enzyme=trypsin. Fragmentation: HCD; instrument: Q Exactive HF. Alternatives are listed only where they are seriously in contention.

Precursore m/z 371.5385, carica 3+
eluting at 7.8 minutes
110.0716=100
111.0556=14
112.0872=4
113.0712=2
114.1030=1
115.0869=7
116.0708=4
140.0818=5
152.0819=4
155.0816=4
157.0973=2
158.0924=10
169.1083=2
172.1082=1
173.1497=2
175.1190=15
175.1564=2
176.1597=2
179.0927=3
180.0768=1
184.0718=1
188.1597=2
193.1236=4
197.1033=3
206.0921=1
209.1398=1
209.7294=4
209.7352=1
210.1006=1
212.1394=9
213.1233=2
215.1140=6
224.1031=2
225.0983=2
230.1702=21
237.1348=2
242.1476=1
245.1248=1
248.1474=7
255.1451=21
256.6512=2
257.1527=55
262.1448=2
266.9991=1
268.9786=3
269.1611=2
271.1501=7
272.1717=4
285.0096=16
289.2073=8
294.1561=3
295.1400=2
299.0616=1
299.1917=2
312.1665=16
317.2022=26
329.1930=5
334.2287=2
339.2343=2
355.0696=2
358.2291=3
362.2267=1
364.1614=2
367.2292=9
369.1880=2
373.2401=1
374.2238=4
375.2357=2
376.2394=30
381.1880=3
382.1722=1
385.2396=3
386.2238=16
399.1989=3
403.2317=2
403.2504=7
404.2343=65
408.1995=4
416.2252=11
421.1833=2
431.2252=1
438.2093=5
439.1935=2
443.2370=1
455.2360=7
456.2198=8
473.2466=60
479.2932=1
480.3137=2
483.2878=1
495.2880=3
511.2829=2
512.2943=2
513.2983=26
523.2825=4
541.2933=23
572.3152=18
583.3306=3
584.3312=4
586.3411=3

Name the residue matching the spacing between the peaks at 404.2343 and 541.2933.
Delta = 137.0590; match: histidine (H) (residue mass 137.0589).

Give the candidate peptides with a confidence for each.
{"[TMT6plex]-SSHVGSGPR": "99%"}

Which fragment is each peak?
175.1190 → y1
272.1717 → y2
329.1930 → y3
416.2252 → y4
473.2466 → y5
572.3152 → y6
317.2022 → b1
404.2343 → b2
541.2933 → b3
271.1501 → b3++
158.0924 → y1-NH3
255.1451 → y2-NH3
312.1665 → y3-NH3
399.1989 → y4-NH3
455.2360 → y5-H2O
456.2198 → y5-NH3
386.2238 → b2-H2O
523.2825 → b3-H2O
262.1448 → b3-H2O++
289.2073 → a1
376.2394 → a2
513.2983 → a3
155.0816 → internal GP
157.0973 → internal VG
197.1033 → internal SH-CO
209.1398 → internal HV-CO
225.0983 → internal SH
237.1348 → internal HV
294.1561 → internal HVG
381.1880 → internal SHVG
110.0716 → immonium H
112.0872 → immonium R-NH3
230.1702 → cleaved tag

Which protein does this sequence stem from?
U8 snoRNA-decapping enzyme (NUDT16, Q96DE0), residues 97 to 105.

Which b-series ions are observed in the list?
b1, b2 and b3.

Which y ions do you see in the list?
y1, y2, y3, y4, y5 and y6.

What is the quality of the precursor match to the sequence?
Referenced to the computed m/z of 371.5385, the error is 0.0 ppm.